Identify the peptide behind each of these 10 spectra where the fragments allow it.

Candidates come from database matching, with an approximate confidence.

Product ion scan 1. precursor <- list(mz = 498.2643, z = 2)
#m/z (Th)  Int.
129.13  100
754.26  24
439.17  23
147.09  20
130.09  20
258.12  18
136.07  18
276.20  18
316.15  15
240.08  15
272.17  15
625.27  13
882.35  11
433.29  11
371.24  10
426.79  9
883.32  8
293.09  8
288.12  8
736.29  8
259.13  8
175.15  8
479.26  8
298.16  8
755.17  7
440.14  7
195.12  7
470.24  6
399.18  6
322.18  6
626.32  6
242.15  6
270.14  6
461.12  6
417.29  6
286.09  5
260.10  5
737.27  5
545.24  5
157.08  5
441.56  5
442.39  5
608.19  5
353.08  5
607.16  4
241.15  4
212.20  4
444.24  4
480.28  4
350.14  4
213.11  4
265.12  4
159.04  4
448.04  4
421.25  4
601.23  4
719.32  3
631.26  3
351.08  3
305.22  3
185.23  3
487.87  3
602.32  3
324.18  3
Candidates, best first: {"IKEWYEK": 0.90}
Matched intensity: 50% | Neutral mass: 994.514 Da
Peak annotations: 129.13 (y1-H2O), 136.07 (Imm-Y), 147.09 (y1), 159.04 (Imm-W), 242.15 (b2), 258.12 (y2-H2O), 276.20 (y2), 371.24 (b3), 421.25 (y3-H2O), 439.17 (y3), 440.14 (y3 13C), 625.27 (y4), 626.32 (y4 13C), 736.29 (y5-H2O), 754.26 (y5), 755.17 (y5 13C), 882.35 (y6)

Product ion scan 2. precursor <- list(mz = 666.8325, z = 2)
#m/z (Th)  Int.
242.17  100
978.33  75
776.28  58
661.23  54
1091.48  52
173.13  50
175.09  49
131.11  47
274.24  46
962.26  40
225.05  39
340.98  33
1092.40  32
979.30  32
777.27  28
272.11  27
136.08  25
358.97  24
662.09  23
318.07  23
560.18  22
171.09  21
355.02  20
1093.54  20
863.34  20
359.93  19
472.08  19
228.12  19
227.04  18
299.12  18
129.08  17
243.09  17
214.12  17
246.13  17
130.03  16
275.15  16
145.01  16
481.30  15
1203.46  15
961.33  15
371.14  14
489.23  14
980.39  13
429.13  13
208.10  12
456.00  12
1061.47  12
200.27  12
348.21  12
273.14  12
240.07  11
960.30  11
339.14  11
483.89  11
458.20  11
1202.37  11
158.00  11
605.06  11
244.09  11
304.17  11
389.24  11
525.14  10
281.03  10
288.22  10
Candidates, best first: unidentified
Neutral mass: 1331.650 Da

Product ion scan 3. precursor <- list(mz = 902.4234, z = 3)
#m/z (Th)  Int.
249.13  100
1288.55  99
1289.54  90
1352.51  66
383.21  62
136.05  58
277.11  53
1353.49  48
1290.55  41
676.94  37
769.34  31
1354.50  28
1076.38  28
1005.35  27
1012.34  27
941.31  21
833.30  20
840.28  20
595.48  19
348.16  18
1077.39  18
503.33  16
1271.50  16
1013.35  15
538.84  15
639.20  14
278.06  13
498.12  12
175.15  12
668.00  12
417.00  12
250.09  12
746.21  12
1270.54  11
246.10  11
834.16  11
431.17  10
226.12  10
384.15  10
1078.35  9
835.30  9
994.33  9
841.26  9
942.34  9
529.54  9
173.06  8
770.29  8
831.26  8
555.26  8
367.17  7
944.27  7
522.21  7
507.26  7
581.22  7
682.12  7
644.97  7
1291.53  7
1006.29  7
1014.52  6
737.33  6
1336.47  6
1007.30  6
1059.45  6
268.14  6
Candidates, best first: none found
Neutral mass: 2704.248 Da

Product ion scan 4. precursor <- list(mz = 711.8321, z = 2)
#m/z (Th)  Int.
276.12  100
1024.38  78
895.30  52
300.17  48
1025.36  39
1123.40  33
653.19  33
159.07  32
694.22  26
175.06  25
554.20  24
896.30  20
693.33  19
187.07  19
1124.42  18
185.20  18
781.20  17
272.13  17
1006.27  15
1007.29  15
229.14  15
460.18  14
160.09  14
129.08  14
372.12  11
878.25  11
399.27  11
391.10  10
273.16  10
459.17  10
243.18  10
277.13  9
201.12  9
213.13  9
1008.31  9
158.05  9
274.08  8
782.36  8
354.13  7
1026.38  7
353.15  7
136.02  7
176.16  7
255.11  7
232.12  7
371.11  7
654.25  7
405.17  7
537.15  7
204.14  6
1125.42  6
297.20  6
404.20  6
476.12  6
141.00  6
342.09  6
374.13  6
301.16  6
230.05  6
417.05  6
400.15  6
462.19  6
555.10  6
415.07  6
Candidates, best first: {"YGPMIS[+79.9663]SFALTR": 0.85}
Matched intensity: 24% | Neutral mass: 1421.650 Da
Peak annotations: 158.05 (y1-NH3), 175.06 (y1), 276.12 (y2), 300.17 (b3-H2O), 371.11 (y3-H2O), 372.12 (y3-NH3), 460.18 (y4), 694.22 (y6)

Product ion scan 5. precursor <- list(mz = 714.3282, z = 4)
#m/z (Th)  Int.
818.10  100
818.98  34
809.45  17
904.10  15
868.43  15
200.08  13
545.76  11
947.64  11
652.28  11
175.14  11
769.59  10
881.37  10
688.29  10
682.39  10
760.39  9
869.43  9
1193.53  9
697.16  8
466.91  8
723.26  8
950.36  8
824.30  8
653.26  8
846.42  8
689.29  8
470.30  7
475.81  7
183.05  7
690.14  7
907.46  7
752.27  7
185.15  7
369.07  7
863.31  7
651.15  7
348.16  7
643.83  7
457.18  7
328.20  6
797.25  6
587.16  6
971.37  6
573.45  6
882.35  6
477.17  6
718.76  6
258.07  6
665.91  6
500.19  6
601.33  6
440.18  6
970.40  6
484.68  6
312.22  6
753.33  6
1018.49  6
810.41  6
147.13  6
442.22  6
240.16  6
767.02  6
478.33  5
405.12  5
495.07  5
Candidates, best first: {"LAVCHQASAS[+79.9663]ATPTSRPYSTGSTSTHR": 0.75, "LAVCHQAS[+79.9663]ASATPTSRPYSTGSTSTHR": 0.20}
These differ only in where the modification sits.
Neutral mass: 2853.284 Da
Peak annotations, taking the likeliest candidate: 175.14 (y1), 185.15 (b2), 312.22 (y2), 369.07 (b4-H2O), 475.81 (b10-H3PO4++), 500.19 (y4), 545.76 (y15+++), 601.33 (y5), 652.28 (b6), 682.39 (y19+++), 688.29 (y6), 718.76 (y13++), 723.26 (b7), 760.39 (y14-H2O++), 769.59 (y14++), 818.10 (y15++), 846.42 (y8), 863.31 (b9-H2O), 868.43 (y16++), 881.37 (b9), 882.35 (b9 13C), 904.10 (y17++), 950.36 (b10-H3PO4), 1193.53 (y11)

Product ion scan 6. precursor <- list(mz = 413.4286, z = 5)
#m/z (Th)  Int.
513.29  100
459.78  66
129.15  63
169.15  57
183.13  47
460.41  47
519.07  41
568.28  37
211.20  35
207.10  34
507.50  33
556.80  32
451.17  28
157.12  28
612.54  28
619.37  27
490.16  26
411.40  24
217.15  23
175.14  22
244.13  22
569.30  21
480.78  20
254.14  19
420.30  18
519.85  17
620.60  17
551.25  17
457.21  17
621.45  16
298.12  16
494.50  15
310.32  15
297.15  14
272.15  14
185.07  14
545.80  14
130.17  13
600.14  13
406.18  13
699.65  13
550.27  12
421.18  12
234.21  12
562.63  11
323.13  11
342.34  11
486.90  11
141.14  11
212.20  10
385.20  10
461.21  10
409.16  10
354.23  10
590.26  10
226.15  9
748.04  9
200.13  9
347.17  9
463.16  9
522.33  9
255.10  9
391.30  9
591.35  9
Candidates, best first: {"SPLMPAKPRS[+79.9663]PPRPAKPR": 0.70, "S[+79.9663]PLMPAKPRSPPRPAKPR": 0.25}
These differ only in where the modification sits.
Neutral mass: 2062.107 Da
Peak annotations, taking the likeliest candidate: 157.12 (a2 or y1-H2O), 175.14 (y1), 185.07 (b2), 254.14 (y2-H2O), 272.15 (y2), 298.12 (b3), 459.78 (y8++), 513.29 (y13+++ or y14-H3PO4+++), 568.28 (y5), 699.65 (b13-H3PO4++)

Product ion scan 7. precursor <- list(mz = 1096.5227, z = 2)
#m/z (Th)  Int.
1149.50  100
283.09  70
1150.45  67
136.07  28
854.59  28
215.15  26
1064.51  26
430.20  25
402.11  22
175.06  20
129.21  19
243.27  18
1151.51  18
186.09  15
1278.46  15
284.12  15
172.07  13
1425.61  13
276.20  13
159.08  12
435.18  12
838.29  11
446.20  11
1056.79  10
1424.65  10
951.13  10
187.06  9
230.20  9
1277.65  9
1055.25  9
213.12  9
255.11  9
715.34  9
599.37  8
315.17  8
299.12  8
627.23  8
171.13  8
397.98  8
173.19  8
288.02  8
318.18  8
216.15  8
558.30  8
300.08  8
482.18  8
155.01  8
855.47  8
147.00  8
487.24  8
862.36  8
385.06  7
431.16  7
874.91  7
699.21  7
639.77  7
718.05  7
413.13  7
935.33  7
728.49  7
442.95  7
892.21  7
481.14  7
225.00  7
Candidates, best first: {"ELY[+79.9663]PGQFKPTICHYFIR": 0.99}
Matched intensity: 33% | Neutral mass: 2191.031 Da
Peak annotations: 136.07 (Imm-Y), 175.06 (y1), 215.15 (a2), 225.00 (b2-H2O), 288.02 (y2), 435.18 (y3), 639.77 (y10++), 838.29 (y6), 1149.50 (y9), 1150.45 (y9 13C), 1277.65 (y10), 1424.65 (y11)

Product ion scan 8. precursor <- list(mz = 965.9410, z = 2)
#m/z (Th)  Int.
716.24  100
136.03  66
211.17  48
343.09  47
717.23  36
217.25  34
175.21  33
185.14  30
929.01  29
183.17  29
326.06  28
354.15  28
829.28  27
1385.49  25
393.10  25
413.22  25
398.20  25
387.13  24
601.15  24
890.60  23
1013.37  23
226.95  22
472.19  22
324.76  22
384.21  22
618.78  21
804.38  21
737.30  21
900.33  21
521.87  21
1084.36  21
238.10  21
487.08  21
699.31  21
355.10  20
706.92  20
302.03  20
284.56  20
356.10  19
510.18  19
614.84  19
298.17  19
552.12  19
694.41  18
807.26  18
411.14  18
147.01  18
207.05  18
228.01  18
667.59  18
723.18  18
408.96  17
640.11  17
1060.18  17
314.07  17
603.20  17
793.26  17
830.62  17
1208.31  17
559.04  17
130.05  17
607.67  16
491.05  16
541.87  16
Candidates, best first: {"LS[+79.9663]YCGGGEALAIPFEPAR": 0.95}
Matched intensity: 32% | Neutral mass: 1929.867 Da
Peak annotations: 136.03 (Imm-Y), 175.21 (y1), 183.17 (b2-H3PO4), 326.06 (y3-NH3), 343.09 (y3), 472.19 (y4), 601.15 (y5-H2O), 699.31 (y6-NH3), 716.24 (y6), 717.23 (y6 13C), 829.28 (y7), 900.33 (y8), 1013.37 (y9 or b10-H2O), 1084.36 (y10 or b11-H2O)

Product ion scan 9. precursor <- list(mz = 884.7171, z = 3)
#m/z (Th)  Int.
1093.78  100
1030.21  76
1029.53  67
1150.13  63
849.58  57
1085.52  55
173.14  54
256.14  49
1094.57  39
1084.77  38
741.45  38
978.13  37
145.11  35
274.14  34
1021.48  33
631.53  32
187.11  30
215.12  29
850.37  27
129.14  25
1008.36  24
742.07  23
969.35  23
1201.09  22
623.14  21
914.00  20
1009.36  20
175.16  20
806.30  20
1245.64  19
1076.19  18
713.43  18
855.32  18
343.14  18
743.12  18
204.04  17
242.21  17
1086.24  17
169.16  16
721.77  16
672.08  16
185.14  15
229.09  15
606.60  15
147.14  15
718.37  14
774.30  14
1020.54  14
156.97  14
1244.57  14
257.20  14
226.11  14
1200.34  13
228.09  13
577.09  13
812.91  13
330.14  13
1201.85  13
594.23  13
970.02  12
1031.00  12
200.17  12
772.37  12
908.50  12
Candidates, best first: {"TAT[+79.9663]LQCQESEGYPRPHYSWYR": 0.80, "T[+79.9663]ATLQCQESEGYPRPHYSWYR": 0.20}
These differ only in where the modification sits.
Neutral mass: 2651.129 Da
Peak annotations, taking the likeliest candidate: 145.11 (a2), 173.14 (b2), 175.16 (y1), 256.14 (b3-H3PO4), 631.53 (y9++), 741.45 (y11++), 774.30 (y5), 806.30 (y12++), 849.58 (y13++), 914.00 (y14++), 978.13 (y15++), 1008.36 (y7), 1021.48 (b17++), 1029.53 (y16++), 1093.78 (y17++), 1150.13 (y18++), 1244.57 (y9-NH3)

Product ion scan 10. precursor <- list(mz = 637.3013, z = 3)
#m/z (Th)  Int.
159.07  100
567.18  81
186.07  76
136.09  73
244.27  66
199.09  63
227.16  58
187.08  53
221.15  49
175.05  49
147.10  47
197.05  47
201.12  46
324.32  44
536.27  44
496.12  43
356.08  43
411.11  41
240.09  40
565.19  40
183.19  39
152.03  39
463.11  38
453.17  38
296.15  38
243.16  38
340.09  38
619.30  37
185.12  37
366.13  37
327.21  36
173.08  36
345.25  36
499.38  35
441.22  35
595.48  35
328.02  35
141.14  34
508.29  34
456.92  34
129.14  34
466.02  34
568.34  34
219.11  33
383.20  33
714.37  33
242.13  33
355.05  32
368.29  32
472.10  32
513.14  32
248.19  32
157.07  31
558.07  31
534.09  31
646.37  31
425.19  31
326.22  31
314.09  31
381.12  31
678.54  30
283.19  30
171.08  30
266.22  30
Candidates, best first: {"RNPCSLPGSLM[+15.9949]AS[+79.9663]GPGLR as its M+1 isotope": 0.55, "RNPCS[+79.9663]LPGSLM[+15.9949]ASGPGLR as its M+1 isotope": 0.35, "RNPCSLPGS[+79.9663]LM[+15.9949]ASGPGLR as its M+1 isotope": 0.10}
These differ only in where the modification sits.
Neutral mass: 1908.882 Da (M+1 peak)
Peak annotations, taking the likeliest candidate: 129.14 (a1), 175.05 (y1), 243.16 (a2), 345.25 (y3), 368.29 (b3), 456.92 (b9++), 499.38 (y5 or y9++)

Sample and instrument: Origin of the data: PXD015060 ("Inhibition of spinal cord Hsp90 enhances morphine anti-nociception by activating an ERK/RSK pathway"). The sample comes from Mus musculus. Run on Orbitrap Fusion Lumos. Fragments were measured at unit resolution, so match them within 0.5 m/z.